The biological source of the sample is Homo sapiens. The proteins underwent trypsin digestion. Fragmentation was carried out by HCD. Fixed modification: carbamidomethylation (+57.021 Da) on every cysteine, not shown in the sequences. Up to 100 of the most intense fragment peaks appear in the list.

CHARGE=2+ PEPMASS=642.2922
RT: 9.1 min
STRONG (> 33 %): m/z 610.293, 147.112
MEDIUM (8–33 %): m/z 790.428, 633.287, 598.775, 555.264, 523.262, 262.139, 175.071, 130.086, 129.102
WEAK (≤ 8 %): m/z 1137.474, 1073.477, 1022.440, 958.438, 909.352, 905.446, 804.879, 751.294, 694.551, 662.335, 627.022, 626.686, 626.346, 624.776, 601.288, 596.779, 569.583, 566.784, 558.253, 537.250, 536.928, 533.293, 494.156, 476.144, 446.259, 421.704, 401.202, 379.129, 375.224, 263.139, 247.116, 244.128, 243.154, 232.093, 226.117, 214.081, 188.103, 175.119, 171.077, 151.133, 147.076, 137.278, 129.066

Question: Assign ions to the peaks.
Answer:
147.112  y1 +K
262.139  y2 +D
375.224  y3 +L
446.259  y4 +A
533.293  y5 +S
662.335  y6 +E
790.428  y7 +K
905.446  y8 +D
555.264  y10++ +GM[Oxidation]
598.775  y11++ +S
175.071  b2 +SS
232.093  b3 +G
379.129  b4 +M[Oxidation]
494.156  b5 +D
751.294  b7 +KE
909.352  b9 +SA
1022.440  b10 +L
1137.474  b11 +D
129.102  y1-H2O
130.086  y1-NH3
244.128  y2-H2O
523.262  y10-CH4SO++
214.081  b3-H2O
476.144  b5-H2O
558.253  b6-CH4SO
1073.477  b11-CH4SO
147.076  a2
610.293  precursor-CH4SO++
633.287  precursor-H2O++
401.202  int(ESAL)

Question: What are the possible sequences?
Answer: {"SSGM[Oxidation]DKESALDK": "99%"}

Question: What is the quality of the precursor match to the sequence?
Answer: Compared with the calculated m/z (642.2928), the error amounts to -1.0 ppm.

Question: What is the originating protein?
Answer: Zinc finger protein 148 (ZNF148, Q9UQR1), residues 324 to 335.